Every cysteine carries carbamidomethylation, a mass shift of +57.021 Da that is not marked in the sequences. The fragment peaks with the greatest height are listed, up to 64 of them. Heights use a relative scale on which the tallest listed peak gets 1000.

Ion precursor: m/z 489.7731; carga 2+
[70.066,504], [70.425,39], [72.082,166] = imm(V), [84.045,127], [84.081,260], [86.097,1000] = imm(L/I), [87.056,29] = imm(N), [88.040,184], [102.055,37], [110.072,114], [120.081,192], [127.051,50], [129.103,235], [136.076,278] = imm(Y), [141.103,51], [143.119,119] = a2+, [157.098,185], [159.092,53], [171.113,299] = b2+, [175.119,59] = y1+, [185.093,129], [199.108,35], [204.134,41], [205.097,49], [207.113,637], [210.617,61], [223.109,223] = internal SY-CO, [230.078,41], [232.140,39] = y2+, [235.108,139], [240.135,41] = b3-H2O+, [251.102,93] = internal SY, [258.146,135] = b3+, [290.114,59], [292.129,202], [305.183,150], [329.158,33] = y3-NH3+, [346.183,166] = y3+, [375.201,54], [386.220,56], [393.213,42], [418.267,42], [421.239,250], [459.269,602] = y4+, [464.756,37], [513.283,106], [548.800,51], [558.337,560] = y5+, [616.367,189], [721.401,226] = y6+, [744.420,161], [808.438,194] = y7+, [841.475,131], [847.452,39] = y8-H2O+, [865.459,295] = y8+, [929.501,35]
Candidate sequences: {"LGSYVINGR": "confident, 99%"}
Formula: C43H71N13O13; Calculated monoisotopic mass: 977.5294 Da; Bonds covered: 8 of 8; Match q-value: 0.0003; Source protein: Prolyl hydroxylase EGLN2 (EGLN2, Q96KS0); Location: 271-279; Order taken from the database: none

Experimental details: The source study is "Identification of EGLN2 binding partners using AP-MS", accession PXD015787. The origin of the sample is Homo sapiens. GST pull-down from cell lysates; proteins reduced, alkylated and trypsin-digested overnight; peptides desalted and analysed by nanoLC-MS/MS on Easy nLC 1000 coupled to Q Exactive HF. Digestion enzyme: trypsin. The spectra were recorded with HCD fragmentation.